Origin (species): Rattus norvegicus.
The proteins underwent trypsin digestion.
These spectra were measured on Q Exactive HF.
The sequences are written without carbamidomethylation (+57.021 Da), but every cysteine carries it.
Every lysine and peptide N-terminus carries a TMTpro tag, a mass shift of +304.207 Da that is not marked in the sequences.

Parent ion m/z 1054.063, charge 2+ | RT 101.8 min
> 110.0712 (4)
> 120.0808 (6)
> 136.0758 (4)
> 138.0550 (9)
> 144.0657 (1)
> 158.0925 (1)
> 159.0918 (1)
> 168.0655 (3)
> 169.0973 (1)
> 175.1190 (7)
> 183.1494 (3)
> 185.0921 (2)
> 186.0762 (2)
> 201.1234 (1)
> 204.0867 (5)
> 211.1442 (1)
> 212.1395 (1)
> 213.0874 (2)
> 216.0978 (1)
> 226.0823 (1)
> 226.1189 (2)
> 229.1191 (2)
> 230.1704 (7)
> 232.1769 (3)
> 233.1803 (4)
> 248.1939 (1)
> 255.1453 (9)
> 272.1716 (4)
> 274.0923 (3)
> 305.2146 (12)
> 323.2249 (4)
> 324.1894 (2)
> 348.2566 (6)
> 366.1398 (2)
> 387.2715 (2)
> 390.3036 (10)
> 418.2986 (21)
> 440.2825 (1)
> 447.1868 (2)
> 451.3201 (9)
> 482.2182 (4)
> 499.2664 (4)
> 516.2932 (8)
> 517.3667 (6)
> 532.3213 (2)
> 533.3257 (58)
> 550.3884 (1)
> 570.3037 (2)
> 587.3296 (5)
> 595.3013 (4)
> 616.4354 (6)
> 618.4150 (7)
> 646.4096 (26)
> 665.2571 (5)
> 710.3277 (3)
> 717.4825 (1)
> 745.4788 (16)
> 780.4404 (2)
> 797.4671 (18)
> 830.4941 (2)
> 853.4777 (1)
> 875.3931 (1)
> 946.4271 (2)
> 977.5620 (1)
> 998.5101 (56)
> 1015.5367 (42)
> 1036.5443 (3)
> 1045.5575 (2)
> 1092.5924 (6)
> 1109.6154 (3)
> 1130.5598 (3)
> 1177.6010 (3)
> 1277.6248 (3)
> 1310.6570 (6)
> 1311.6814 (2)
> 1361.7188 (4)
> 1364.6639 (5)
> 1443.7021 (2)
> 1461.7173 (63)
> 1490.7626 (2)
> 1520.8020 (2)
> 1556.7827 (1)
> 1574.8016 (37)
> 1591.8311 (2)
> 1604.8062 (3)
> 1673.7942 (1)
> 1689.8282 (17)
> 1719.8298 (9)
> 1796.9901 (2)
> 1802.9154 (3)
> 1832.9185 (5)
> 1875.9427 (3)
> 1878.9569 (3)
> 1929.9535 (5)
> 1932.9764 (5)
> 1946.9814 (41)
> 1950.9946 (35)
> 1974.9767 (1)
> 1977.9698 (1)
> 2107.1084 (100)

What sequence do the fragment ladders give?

With a charge of 2+, the precursor at m/z 1054.063 amounts to 2106.111 Da as a neutral molecule.

The y series is read from the C-terminus and starts from water plus a proton (19.018):
y1 175.1190: +156.1012 = R
y2 272.1716: +97.0526 = P
y4 516.2932: +244.1216 = a gap that fits F + P, or L/I + M (order open)
y5 587.3296: +71.0364 = A
y7 797.4671: +210.1375 = a gap that fits L/I + P (order open)
y? 1015.5367: +218.0696 = a gap that fits A + M(+15.99), or M + S (order open)
y? 1130.5598: +115.0231 = D
y? 1277.6248: +147.0650 = F
y? 1364.6639: +87.0391 = S
y? 1461.7173: +97.0534 = P
y? 1574.8016: +113.0843 = L/I
y? 1689.8282: +115.0266 = D
From the final y ion to the full peptide (MH+): 417.29 = L/I with the terminal +304.21

b series, N-terminal residue first, counted from a proton (1.007):
b1 418.2986: +417.2913 = L/I with the terminal +304.21
b2 533.3257: +115.0271 = D
b3 646.4096: +113.0839 = L/I
b5 830.4941: +184.0845 = a gap that fits P + S (order open)
b6 977.5620: +147.0679 = F
b7 1092.5924: +115.0304 = D
b? 1310.6570: +218.0646 = a gap that fits A + M(+15.99), or M + S (order open)
b? 1520.8020: +210.1450 = a gap that fits L/I + P (order open)
b? 1591.8311: +71.0291 = A

Sequence with mass gaps: LDLPSFD(218.0646 Da)(210.1450 Da)A(244.1216 Da)PR. L = Leu or Ile.

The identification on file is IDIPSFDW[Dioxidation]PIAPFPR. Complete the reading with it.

218.0646 Da is W[Dioxidation], whose residues add up to 218.069.
210.1450 Da is PI, whose residues add up to 210.137.
244.1216 Da is PF, whose residues add up to 244.121.
Calculated mass 2106.111 Da; observed 2106.111 Da.

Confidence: 90%
Peak labels:
120.0808: F immonium
158.0925: y(1)-NH3
159.0918: W immonium
169.0973: int. AP
175.1190: y(1)
183.1494: int. IP-CO
185.0921: int. PS
201.1234: int. DI-CO
211.1442: int. IP
229.1191: int. DI
255.1453: y(2)-NH3
272.1716: y(2)
305.2146: cleaved tag
390.3036: a(1)
418.2986: b(1)
447.1868: int. PSFD
499.2664: y(4)-NH3
516.2932: y(4)
533.3257: b(2)
570.3037: y(5)-NH3
587.3296: y(5)
618.4150: a(3)
646.4096: b(3)
665.2571: int. PSFDW[Dioxidation]
780.4404: y(7)-NH3
797.4671: y(7)
830.4941: b(5)
977.5620: b(6)
998.5101: y(8)-NH3
1015.5367: y(8)
1045.5575: precursor-NH3++
1092.5924: b(7)
1130.5598: y(9)
1277.6248: y(10)
1310.6570: b(8)
1364.6639: y(11)
1443.7021: y(12)-H2O
1461.7173: y(12)
1520.8020: b(10)
1556.7827: y(13)-H2O
1574.8016: y(13)
1591.8311: b(11)
1689.8282: y(14)
2107.1084: precursor